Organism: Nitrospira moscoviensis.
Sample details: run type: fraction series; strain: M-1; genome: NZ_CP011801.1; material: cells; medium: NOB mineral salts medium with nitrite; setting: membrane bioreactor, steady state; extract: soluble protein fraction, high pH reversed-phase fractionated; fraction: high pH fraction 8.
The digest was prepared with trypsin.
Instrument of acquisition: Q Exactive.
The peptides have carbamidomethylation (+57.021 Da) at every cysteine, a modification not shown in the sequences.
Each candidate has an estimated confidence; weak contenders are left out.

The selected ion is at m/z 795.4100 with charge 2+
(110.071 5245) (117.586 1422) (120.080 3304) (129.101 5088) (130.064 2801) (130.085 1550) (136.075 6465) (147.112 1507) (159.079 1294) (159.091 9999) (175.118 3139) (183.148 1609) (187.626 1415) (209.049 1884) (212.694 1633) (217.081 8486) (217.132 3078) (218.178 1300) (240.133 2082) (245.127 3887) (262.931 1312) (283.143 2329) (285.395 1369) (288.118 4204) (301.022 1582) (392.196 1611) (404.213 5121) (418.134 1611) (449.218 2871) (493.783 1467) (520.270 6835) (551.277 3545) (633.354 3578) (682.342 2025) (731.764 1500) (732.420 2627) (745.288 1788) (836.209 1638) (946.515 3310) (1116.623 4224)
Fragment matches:
mz,ion
147.11,y1+ +K
520.27,y5+
633.35,y6+ +I
732.42,y7+ +V
946.52,y9+ +DV
1116.62,y11+ +GL
217.08,b2+ +TD
288.12,b3+ +A
129.10,y1-H2O+
130.09,y1-NH3+
159.09,imm W
Proposed peptide: TDAWGLDVVITGSQK
Assignment confidence: very high, 99%
Modifications: none; Mass error: -2.7 ppm; Backbone bonds with an ion: 8 of 14; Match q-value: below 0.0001; Organism: Nitrospira moscoviensis; Stretches of unproven order: T1-D2, G5-L6, D7-V8, T11-Q14